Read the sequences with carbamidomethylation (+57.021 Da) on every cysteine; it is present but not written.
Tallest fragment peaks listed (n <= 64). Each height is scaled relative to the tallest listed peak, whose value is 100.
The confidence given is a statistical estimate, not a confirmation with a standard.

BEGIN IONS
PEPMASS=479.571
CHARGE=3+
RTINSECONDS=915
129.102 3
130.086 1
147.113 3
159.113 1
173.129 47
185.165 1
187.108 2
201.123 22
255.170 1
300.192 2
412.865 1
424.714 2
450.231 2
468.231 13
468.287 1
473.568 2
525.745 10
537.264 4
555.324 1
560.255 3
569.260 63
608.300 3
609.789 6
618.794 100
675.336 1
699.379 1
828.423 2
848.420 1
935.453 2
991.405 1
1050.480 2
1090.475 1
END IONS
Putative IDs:
1. SLVSDSGGQRTSDK: 0.99
Mods: none
Molecular formula: C56H97N19O25
Bonds covered: 7 of 13
Observed mass: 1435.691 Da
Residues the ladder does not order: G7-D13
Assigned peaks: 129.10 y(1)-H2O, 130.09 y(1)-NH3, 147.11 y(1), 159.11 int. VS-CO, 173.13 a(2), 187.11 int. VS, 201.12 b(2), 300.19 b(3), 412.87 y(12)+++, 424.71 y(8)++, 468.23 y(9)++, 473.57 prec-H2O+++, 525.75 y(10)++, 560.26 y(11)-H2O++, 569.26 y(11)++, 609.79 y(12)-H2O++, 618.79 y(12)++, 675.34 y(13)++, 848.42 y(8), 935.45 y(9), 1050.48 y(10)
Probable co-eluting peptide: RTPLSSGEASSTSR, charge 3, m/z 479.24; its peaks: 450.23 y(4), 537.26 y(5), 555.32 b(5), 608.30 y(6), 699.38 b(7), 828.42 b(8)

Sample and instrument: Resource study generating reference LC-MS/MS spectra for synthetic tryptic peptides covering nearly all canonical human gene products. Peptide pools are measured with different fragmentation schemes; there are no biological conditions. Acquired with HCD fragmentation. These are synthetic peptides, not a digest.